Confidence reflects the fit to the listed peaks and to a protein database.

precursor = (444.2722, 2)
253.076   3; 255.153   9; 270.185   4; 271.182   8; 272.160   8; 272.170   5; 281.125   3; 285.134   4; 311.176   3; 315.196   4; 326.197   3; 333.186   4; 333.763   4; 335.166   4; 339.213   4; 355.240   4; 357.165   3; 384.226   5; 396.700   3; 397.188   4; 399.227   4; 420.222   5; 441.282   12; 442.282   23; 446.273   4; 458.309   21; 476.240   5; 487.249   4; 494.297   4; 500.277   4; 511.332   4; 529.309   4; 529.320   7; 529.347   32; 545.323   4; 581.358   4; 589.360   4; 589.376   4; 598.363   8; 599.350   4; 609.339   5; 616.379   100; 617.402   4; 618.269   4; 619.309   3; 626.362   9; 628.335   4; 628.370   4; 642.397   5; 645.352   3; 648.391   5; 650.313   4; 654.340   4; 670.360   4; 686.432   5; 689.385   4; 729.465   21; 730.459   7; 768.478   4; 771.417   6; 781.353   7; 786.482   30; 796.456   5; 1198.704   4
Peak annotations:
* 458.309 = y4
* 529.347 = y5 +A
* 616.379 = y6 +S
* 729.465 = y7 +L
* 786.482 = y8 +G
* 272.160 = b3 +TGL
* 487.249 = b6 +SAG
* 271.182 = y2-17
* 441.282 = y4-17
* 598.363 = y6-18
* 599.350 = y6-17
* 768.478 = y8-18
Best hit: TGLSAGLLR 99%
Elemental formula: C38H70N12O12 | Theoretical neutral mass: 886.5236 Da | Precursor error: +7.0 ppm | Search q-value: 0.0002 | Source protein: Mitochondrial 2-oxoglutarate/malate carrier protein (SLC25A11, Q02978) | Position in protein: 82-90 | Measured neutral mass: 886.530 Da | Order not fixed by the main ion series: L7-R9

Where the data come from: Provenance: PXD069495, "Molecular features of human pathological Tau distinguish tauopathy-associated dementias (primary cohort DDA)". The origin of the sample is Homo sapiens. Recorded for this sample: material: cerebral cortex; clinical group: Alzheimer disease; extract: sarkosyl-insoluble fraction. Peptides were generated by digestion with trypsin. MS/MS acquired on timsTOF Pro.